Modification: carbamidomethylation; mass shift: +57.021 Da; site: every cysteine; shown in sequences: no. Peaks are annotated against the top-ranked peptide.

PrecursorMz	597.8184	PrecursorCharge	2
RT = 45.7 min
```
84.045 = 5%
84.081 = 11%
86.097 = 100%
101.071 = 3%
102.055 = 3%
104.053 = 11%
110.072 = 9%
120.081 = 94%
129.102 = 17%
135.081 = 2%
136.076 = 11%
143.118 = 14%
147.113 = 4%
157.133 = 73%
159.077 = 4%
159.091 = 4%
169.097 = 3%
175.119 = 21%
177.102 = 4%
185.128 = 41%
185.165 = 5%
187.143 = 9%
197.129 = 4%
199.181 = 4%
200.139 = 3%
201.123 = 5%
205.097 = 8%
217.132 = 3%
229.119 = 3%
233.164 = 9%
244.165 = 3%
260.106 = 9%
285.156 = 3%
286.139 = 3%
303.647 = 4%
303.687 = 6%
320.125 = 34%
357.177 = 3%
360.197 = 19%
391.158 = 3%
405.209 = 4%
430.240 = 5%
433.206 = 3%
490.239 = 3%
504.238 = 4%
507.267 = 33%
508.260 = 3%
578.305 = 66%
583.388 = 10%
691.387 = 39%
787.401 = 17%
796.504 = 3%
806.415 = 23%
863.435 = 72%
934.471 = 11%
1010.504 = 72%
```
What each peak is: imm(Q-NH3) 84.045; imm(L/I) 86.097; imm(Q) 101.071; imm(F) 120.081; a2 157.133; y1 175.119; int FG-CO 177.102; b2 185.128; int DI-CO 201.123; int FG 205.097; int DI 229.119; int GDI 286.139; int FGD 320.125; int GDIA 357.177; y3 360.197; int LFGD 433.206; y4-NH3 490.239; y4 507.267; y5 578.305; y6 691.387; y7 806.415; y8 863.435; y9 1010.504
Possible peptides:
#1 ALFGDIAFGQR: near certain, 99%
Formula: C55H83N15O15
Theoretical neutral mass: 1193.6193 Da
Precursor error: +2.5 ppm
Backbone bonds with an ion: 8 of 10
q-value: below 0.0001
Order not shown by the fragments: A1-L2, G9-Q10

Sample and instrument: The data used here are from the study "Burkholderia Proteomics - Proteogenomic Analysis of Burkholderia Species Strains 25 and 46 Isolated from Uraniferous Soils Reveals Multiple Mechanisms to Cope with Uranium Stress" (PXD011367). Biological source: Burkholderia sp. H5.7(2011). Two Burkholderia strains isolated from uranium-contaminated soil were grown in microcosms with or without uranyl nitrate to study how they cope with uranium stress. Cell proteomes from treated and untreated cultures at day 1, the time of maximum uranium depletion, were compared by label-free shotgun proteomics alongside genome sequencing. Recorded for this sample: strain: SRS-46; genome: SAMN08567954; material: cells; treatment: uranyl nitrate; dose: 1000 µM uranium; time: 1 day; medium: 4 M medium with 0.04% yeast extract. Proteolysis: trypsin. Data were collected on Q Exactive.